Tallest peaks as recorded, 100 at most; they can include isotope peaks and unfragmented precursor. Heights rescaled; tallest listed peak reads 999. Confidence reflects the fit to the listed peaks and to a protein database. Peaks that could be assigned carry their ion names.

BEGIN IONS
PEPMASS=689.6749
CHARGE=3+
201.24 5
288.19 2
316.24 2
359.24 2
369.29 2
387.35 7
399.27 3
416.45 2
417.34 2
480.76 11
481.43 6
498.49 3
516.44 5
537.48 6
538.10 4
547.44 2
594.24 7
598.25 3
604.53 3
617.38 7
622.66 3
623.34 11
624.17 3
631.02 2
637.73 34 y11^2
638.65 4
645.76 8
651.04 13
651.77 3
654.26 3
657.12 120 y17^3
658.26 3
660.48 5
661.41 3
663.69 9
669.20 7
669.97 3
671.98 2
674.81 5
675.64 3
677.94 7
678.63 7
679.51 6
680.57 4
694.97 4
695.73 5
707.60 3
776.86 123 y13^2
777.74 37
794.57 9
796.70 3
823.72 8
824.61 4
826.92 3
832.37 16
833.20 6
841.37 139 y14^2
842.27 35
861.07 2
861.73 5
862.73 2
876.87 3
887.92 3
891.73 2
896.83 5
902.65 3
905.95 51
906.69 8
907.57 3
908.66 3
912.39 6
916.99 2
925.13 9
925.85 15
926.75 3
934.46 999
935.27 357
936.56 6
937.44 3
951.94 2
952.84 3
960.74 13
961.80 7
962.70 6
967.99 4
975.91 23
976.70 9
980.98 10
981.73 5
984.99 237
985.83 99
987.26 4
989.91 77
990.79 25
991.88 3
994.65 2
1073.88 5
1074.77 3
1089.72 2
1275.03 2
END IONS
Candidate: VTGEEYDSLIHEFMVAVK
Assignment confidence: possible
Competing matches: none in contention

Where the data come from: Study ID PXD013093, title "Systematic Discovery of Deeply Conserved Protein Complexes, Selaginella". This sample is of Selaginella moellendorffii origin. The sample: run type: fraction series; material: green tissue; extract: native protein extract, size exclusion chromatography; fraction: SEC fraction 20. Enzymatic digestion was performed using trypsin. Data were collected on Orbitrap Fusion Lumos. Fragments were measured at unit resolution, so match them within 0.5 m/z.